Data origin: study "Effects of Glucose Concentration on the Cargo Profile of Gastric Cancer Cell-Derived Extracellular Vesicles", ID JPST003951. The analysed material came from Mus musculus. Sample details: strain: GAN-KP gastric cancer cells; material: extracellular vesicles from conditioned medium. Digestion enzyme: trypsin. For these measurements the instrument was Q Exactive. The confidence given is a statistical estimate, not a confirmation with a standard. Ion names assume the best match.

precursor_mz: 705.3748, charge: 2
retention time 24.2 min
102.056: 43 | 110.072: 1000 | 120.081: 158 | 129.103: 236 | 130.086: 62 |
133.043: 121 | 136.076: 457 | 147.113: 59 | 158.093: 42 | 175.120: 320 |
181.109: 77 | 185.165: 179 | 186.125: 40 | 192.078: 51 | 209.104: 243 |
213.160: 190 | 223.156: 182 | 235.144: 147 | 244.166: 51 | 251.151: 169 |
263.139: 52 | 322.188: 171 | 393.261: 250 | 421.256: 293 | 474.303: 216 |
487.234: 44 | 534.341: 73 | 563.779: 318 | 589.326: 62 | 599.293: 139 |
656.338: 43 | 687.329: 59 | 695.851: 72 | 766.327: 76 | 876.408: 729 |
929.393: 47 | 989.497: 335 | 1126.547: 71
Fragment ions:
- H immonium, 110.072
- y1-NH3, 158.093
- y1, 175.120
- AH-CO internal, 181.109
- a2, 185.165
- AH internal, 209.104
- b2, 213.160
- HI-CO internal, 223.156
- HI internal, 251.151
- LAH internal, 322.188
- a4, 393.261
- b4, 421.256
- y4, 474.303
- b5, 534.341
- y10(2+), 563.779
- y5, 589.326
- y11(2+), 599.293
- y6-NH3, 687.329
- y8, 876.408
- y9, 989.497
- y10, 1126.547
Peptide: VLAHIGDDDVTVR (99%)
Precursor mass error: +2.8 ppm
Explained intensity: 74%
Cleavages seen: 7 of 12
Organism: Mus musculus